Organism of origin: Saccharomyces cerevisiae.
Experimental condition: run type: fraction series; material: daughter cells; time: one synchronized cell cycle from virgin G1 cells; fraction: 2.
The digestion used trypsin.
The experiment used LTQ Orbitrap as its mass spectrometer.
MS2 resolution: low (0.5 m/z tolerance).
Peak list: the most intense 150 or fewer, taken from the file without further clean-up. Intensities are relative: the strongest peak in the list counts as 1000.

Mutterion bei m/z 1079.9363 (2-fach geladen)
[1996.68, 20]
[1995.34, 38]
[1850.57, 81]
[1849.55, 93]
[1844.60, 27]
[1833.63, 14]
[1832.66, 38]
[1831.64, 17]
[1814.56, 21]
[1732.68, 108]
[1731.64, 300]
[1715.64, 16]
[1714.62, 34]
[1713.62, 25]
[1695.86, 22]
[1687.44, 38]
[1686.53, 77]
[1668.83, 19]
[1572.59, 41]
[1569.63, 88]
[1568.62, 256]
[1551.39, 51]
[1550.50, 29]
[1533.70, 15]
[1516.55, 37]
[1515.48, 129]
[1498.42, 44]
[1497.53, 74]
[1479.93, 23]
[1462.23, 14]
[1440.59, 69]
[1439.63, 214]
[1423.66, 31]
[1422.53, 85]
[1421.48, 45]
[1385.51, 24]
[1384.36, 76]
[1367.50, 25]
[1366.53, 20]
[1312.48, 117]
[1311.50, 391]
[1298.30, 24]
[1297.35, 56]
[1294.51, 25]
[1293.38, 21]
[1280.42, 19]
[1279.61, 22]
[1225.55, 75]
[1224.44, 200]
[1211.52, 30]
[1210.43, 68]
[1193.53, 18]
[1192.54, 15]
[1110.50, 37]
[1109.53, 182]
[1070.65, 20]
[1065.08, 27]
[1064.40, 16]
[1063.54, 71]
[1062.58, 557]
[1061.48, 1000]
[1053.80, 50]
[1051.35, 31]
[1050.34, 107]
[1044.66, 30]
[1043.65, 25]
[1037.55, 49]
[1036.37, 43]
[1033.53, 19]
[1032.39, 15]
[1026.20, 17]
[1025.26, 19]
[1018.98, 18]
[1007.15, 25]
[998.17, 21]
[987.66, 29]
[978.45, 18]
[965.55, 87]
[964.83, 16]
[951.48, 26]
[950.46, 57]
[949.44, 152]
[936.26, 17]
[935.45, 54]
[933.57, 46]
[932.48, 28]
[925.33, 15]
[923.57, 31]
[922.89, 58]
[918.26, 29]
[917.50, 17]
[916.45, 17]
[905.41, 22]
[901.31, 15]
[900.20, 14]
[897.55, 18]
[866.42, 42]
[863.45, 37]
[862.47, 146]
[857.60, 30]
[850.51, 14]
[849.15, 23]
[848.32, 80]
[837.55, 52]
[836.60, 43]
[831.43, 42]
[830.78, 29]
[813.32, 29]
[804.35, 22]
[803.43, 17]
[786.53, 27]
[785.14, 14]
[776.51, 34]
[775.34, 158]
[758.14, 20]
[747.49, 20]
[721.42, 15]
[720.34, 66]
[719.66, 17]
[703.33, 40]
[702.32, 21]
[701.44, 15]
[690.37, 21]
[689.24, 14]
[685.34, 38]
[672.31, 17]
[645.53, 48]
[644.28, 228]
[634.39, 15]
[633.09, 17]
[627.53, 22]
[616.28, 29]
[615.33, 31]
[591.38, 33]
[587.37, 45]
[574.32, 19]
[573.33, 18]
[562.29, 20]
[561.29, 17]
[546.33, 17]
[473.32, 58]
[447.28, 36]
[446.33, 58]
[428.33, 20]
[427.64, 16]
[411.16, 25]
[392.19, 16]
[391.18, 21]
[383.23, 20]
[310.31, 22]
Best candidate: ANEIYEQSDC[+57.0215]SSMGNYYK (99%)
Elemental formula: C90H131N23O35S2 | Share of listed intensity explained: 56% | From protein: Mitochondrial metalloendopeptidase OMA1 (OMA1, P36163) | Protein positions: 323-340 | Organism: Saccharomyces cerevisiae | Measured neutral mass: 2157.858 Da
Identified fragments: y2 310.31 | b4-NH3 411.16 | b4 428.33 | y3 473.32 | y4 587.37 | b5 591.38 | y5 644.28 | b6-H2O 702.32 | b6-NH3 703.33 | b6 720.34 | b6+i 721.42 | y6 775.34 | y6+i 776.51 | b7-NH3 831.43 | b7 848.32 | b7+i 849.15 | y7 862.47 | y7+i 863.45 | b8-NH3 918.26 | b8 935.45 | b8+i 936.26 | y8 949.44 | y8+i 950.46 | b9 1050.34 | b9+i 1051.35 | y9 1109.53 | y9+i 1110.50 | b10 1210.43 | b10+i 1211.52 | y10 1224.44 | y10+i 1225.55 | b11-H2O 1279.61 | y11-H2O 1293.38 | y11-NH3 1294.51 | b11 1297.35 | b11+i 1298.30 | y11 1311.50 | y11+i 1312.48 | b12-H2O 1366.53 | b12-NH3 1367.50 | y12-H2O 1421.48 | y12-NH3 1422.53 | y12-NH3+i 1423.66 | y12 1439.63 | y12+i 1440.59 | b13-H2O 1497.53 | b13 1515.48 | b13+i 1516.55 | y13-H2O 1550.50 | y13 1568.62 | y13+i 1569.63 | b14 1572.59 | b15 1686.53 | b15+i 1687.44 | y14-H2O 1713.62 | y14-NH3 1714.62 | y14-NH3+i 1715.64 | y14 1731.64 | y14+i 1732.68 | b16-NH3 1832.66 | b16-NH3+i 1833.63 | y15 1844.60 | b16 1849.55 | b16+i 1850.57